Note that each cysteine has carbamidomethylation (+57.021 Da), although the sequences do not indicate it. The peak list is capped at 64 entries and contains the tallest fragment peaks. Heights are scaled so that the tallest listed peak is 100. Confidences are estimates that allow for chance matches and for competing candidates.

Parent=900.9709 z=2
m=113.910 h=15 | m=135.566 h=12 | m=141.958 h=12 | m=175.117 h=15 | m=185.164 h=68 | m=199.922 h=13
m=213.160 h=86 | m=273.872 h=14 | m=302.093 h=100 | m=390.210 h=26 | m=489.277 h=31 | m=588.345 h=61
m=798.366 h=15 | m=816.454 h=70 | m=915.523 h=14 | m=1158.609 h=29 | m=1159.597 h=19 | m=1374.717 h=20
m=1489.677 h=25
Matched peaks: b2 (213.160); y7 (816.454); a2 (185.164); y5 (588.345); y4 (489.277); y10 (1158.609); y3 (390.210); y1 (175.117); y8 (915.523)
Rank 1: IVVDSENEVDIVVQSR (prob. 99%)
Modified residues: none
Elemental formula: C76H129N21O29
Theoretical neutral mass: 1799.9265 Da
Precursor error: +0.4 ppm
Explained intensity: 62%
Measured neutral mass: 1799.927 Da
Residues whose order the peaks leave open: I1-V2, V3-E6, N7-E8, D10-I11, Q14-S15

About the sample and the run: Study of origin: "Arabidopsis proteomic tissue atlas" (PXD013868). Origin (species): Arabidopsis thaliana. Proteolytic enzyme: trypsin. Acquired on Q Exactive HF with HCD.